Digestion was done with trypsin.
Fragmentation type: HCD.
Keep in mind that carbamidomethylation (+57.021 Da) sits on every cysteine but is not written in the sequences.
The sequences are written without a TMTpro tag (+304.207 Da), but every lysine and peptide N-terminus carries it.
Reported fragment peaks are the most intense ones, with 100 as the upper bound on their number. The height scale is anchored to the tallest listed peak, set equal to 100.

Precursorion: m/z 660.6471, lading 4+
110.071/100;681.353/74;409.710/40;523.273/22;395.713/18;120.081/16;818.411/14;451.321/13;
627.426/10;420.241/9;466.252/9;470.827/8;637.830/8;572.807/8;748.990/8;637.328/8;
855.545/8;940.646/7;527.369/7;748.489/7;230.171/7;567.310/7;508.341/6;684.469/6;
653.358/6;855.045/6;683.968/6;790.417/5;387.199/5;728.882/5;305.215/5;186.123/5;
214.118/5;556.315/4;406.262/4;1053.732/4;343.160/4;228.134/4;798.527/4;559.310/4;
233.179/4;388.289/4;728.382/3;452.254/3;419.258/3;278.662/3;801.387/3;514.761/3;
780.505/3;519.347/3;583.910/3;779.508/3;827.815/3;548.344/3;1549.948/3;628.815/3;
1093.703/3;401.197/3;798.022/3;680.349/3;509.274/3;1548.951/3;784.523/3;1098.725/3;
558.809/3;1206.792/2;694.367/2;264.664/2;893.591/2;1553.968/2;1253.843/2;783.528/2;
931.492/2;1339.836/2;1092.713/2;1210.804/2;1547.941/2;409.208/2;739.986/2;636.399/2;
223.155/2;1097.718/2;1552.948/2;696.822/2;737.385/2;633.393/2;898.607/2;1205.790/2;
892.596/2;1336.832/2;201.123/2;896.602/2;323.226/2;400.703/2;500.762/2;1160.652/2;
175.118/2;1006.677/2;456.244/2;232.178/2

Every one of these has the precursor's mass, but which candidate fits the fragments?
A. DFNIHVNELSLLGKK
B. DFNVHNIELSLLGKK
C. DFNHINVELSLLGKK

C = DFNHINVELSLLGKK. How many b and y ions does each candidate match? 19 for A, 16 for B and 23 for C.

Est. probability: 0.99
Fragment annotation:
110.07: immonium H
681.35: b3
409.71: b4++
523.27: b6++
120.08: immonium F
818.41: b4
451.32: y1
627.43: y6++
420.24: b1
466.25: b5++
470.83: y3++
637.83: b8++ 13C
572.81: b7++
748.99: y8++ 13C
637.33: b8++
855.55: y10++ 13C
940.65: y3
527.37: y4++
748.49: y8++
567.31: b2
684.47: y7++ 13C
653.36: a3
855.05: y10++
683.97: y7++
790.42: a4
728.88: b10-H2O++ 13C
305.22: intact tag
186.12: internal NV-CO
214.12: internal NV
1053.73: y4
343.16: internal NVE
228.13: internal IN
798.53: y9++ 13C
728.38: b10-H2O++
801.39: b4-NH3
514.76: b6-NH3++
583.91: y5++
628.82: b8-NH3++
401.20: b4-NH3++
798.02: y9++
1253.84: y6
931.49: b5
737.39: b10++
201.12: internal LS
400.70: b4-H2O++
456.24: internal INVE